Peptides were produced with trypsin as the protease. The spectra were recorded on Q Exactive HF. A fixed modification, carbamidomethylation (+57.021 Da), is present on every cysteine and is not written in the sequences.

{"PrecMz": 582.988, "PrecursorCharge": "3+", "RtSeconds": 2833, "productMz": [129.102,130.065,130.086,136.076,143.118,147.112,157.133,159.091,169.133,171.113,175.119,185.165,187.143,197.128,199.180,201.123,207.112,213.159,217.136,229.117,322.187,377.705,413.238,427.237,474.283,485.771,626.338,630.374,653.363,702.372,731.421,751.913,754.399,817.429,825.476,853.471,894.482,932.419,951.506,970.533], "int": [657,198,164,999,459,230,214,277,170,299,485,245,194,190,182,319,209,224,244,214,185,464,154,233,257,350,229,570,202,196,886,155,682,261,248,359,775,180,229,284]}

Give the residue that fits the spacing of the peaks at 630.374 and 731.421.
That is a gap of 101.047, so it matches threonine (T) (residue mass 101.048).

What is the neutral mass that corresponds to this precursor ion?
Applying (m/z − 1.00728) × 3 yields 1745.942 Da.

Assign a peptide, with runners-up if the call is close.
IMRPQQVYTGVWLR
Confidence: 0.99
Lower-ranked matches: none close

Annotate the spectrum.
imm Y = 136.076; y(6)+ = 731.421; y(7)+ = 894.482; b(6)+ = 754.399; y(5)+ = 630.374; y(1)+ = 175.119; b(6)++ = 377.705; b(7)+ = 853.471; b(3)++ = 201.123; imm W = 159.091; y(13)++ = 817.429; y(3)+ = 474.283; a(7)+ = 825.476; a(2)+ = 217.136; b(7)++ = 427.237; b(5)+ = 626.338; y(12)++ = 751.913

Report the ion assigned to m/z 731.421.
m/z 731.421 = y(6)+; the last 6 residues (TGVWLR), charge 1+.

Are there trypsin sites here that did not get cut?
The peptide contains none.

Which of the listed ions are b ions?
b3, b5, b6 and b7.